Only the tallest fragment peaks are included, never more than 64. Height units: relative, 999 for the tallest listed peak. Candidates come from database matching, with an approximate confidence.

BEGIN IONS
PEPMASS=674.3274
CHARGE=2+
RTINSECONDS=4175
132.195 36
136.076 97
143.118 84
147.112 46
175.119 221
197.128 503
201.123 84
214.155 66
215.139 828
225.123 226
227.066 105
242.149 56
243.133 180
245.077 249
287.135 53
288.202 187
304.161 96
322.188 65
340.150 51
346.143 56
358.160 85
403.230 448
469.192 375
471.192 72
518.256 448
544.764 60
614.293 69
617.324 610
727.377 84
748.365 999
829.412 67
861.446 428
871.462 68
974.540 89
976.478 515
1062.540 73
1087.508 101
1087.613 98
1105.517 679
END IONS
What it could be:
#1 EIEDLMVDVER (confidence 99%)
Calculated monoisotopic mass: 1346.6388 Da; Mass error: +1.1 ppm; Bond coverage: 9 of 10; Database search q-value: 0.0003; Precursor neutral mass: 1346.640 Da; Order not fixed by the main ion series: E1-I2
Marked peaks: y6 748.365; a2 215.139; y9 1105.517; y5 617.324; y8 976.478; y3 403.230; y4 518.256; y7 861.446; b4-H2O 469.192; int(ED) 245.077; b2-H2O 225.123; y1 175.119; b2 243.133; int(ED-H2O) 227.066; y9-H2O 1087.508; y2 304.161; int(IED) 358.160; int(MVD) 346.143; y2-NH3 287.135; int(IED-H2O) 340.150

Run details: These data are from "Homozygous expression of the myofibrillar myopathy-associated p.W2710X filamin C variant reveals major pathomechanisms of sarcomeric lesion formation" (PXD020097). The origin of the sample is Mus musculus. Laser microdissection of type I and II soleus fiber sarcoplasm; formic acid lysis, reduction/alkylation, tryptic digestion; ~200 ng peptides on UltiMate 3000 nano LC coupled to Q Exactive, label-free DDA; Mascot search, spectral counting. Recorded for this sample: material: soleus muscle fiber sarcoplasm, laser-microdissected; extract: tryptic digest. Proteins were proteolysed with trypsin. Spectrometer: Q Exactive.